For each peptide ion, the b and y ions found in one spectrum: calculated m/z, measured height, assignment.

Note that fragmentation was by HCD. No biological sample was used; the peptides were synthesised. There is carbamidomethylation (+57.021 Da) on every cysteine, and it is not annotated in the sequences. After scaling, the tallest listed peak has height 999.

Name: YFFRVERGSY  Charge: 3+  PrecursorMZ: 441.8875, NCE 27
m/z:710.347; rel:20; assignment:y6
m/z:580.796; rel:999; assignment:y9++
m/z:571.791; rel:20; assignment:b9++
m/z:507.262; rel:679; assignment:y8++
m/z:499.764; rel:30; assignment:b7++
m/z:433.728; rel:20; assignment:y7++
m/z:311.139; rel:10; assignment:b2
m/z:182.081; rel:30; assignment:y1

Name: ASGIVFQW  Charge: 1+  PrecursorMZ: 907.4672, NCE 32
m/z:703.377; rel:100; assignment:b7
m/z:575.319; rel:190; assignment:b6
m/z:480.224; rel:180; assignment:y3
m/z:428.250; rel:689; assignment:b5
m/z:333.156; rel:380; assignment:y2
m/z:329.182; rel:999; assignment:b4
m/z:216.098; rel:120; assignment:b3
m/z:205.097; rel:80; assignment:y1

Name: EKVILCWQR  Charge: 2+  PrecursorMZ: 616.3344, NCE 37
m/z:974.524; rel:789; assignment:y7
m/z:875.456; rel:999; assignment:y6
m/z:762.372; rel:809; assignment:y5
m/z:649.287; rel:470; assignment:y4
m/z:551.813; rel:30; assignment:y8++
m/z:489.257; rel:140; assignment:y3
m/z:470.297; rel:50; assignment:b4
m/z:357.213; rel:410; assignment:b3
m/z:303.178; rel:60; assignment:y2
m/z:258.145; rel:190; assignment:b2
m/z:175.119; rel:220; assignment:y1

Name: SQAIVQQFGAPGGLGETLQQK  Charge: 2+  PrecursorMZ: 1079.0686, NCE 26
m/z:1757.918; rel:70; assignment:y17
m/z:1658.850; rel:90; assignment:y16
m/z:1641.823; rel:60; assignment:b17
m/z:1530.791; rel:90; assignment:y15
m/z:1402.733; rel:210; assignment:y14
m/z:1354.711; rel:10; assignment:b14
m/z:1255.664; rel:330; assignment:y13
m/z:1198.643; rel:110; assignment:y12
m/z:1127.605; rel:999; assignment:y11
m/z:1030.553; rel:220; assignment:y10
m/z:973.531; rel:40; assignment:y9
m/z:971.523; rel:10; assignment:y19++
m/z:959.495; rel:40; assignment:b9
m/z:916.510; rel:30; assignment:y8
m/z:902.473; rel:120; assignment:b8
m/z:879.463; rel:20; assignment:y17++
m/z:829.928; rel:30; assignment:y16++
m/z:803.426; rel:130; assignment:y7
m/z:755.405; rel:100; assignment:b7
m/z:746.404; rel:20; assignment:y6
m/z:627.346; rel:70; assignment:b6
m/z:617.362; rel:90; assignment:y5
m/z:564.306; rel:20; assignment:y11++
m/z:516.314; rel:60; assignment:y4
m/z:499.287; rel:160; assignment:b5
m/z:403.230; rel:50; assignment:y3
m/z:400.219; rel:250; assignment:b4
m/z:287.135; rel:300; assignment:b3
m/z:275.171; rel:50; assignment:y2
m/z:216.098; rel:80; assignment:b2
m/z:147.113; rel:10; assignment:y1

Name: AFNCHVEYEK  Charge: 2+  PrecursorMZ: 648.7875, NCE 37
m/z:1150.462; rel:30; assignment:b9
m/z:1078.462; rel:220; assignment:y8
m/z:1021.420; rel:70; assignment:b8
m/z:964.419; rel:190; assignment:y7
m/z:858.356; rel:320; assignment:b7
m/z:804.389; rel:400; assignment:y6
m/z:729.314; rel:290; assignment:b6
m/z:667.330; rel:480; assignment:y5
m/z:630.245; rel:450; assignment:b5
m/z:613.269; rel:110; assignment:y9++
m/z:568.261; rel:589; assignment:y4
m/z:539.735; rel:150; assignment:y8++
m/z:511.213; rel:360; assignment:b8++
m/z:493.186; rel:110; assignment:b4
m/z:482.713; rel:150; assignment:y7++
m/z:439.219; rel:519; assignment:y3
m/z:429.682; rel:20; assignment:b7++
m/z:402.698; rel:130; assignment:y6++
m/z:333.156; rel:180; assignment:b3
m/z:276.155; rel:410; assignment:y2
m/z:219.113; rel:599; assignment:b2
m/z:147.113; rel:999; assignment:y1

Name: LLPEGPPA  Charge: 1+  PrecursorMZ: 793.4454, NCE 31
m/z:680.361; rel:50; assignment:y7
m/z:607.345; rel:30; assignment:b6
m/z:567.277; rel:999; assignment:y6
m/z:510.292; rel:20; assignment:b5
m/z:470.225; rel:30; assignment:y5
m/z:341.182; rel:390; assignment:y4
m/z:324.228; rel:10; assignment:b3
m/z:284.160; rel:879; assignment:y3
m/z:227.175; rel:30; assignment:b2
m/z:187.108; rel:170; assignment:y2

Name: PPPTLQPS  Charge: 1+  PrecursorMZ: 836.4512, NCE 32
m/z:739.398; rel:999; assignment:y7
m/z:731.409; rel:40; assignment:b7
m/z:642.346; rel:160; assignment:y6
m/z:634.356; rel:559; assignment:b6
m/z:506.297; rel:260; assignment:b5
m/z:393.213; rel:140; assignment:b4
m/z:203.103; rel:70; assignment:y2
m/z:195.113; rel:160; assignment:b2
m/z:106.050; rel:40; assignment:y1

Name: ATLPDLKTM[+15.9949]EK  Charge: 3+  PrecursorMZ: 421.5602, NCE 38
m/z:977.497; rel:210; assignment:y8
m/z:880.444; rel:480; assignment:y7
m/z:765.417; rel:559; assignment:y6
m/z:652.333; rel:450; assignment:y5
m/z:524.238; rel:999; assignment:y4
m/z:489.252; rel:519; assignment:y8++
m/z:440.726; rel:160; assignment:y7++
m/z:423.191; rel:340; assignment:y3
m/z:383.212; rel:200; assignment:y6++
m/z:326.670; rel:130; assignment:y5++
m/z:276.155; rel:250; assignment:y2
m/z:173.092; rel:460; assignment:b2
m/z:147.113; rel:400; assignment:y1